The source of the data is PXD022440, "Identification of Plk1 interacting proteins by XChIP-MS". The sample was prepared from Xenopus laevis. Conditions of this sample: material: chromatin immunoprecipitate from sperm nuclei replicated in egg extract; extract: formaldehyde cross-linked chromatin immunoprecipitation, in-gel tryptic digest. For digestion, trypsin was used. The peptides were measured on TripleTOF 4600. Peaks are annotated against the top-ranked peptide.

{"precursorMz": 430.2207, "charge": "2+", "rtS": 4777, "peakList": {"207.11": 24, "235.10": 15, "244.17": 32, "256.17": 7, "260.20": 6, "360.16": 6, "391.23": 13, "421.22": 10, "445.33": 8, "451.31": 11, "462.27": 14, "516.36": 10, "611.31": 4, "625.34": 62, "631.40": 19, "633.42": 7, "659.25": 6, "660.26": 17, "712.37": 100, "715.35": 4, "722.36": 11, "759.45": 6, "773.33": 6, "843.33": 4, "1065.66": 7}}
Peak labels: 712.37 y6, 625.34 y5, 244.17 y2, 207.11 a2, 235.10 b2, 462.27 y4, 391.23 y3, 421.22 precursor-18^2
Top candidate: FSYAFPK
Confidence in the match: firm
Modified residues: none | Calculated mass: 858.4276 Da | Error: -0.9 ppm | Bond coverage: 5 of 6 | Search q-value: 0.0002 | Order not shown by the fragments: P6-K7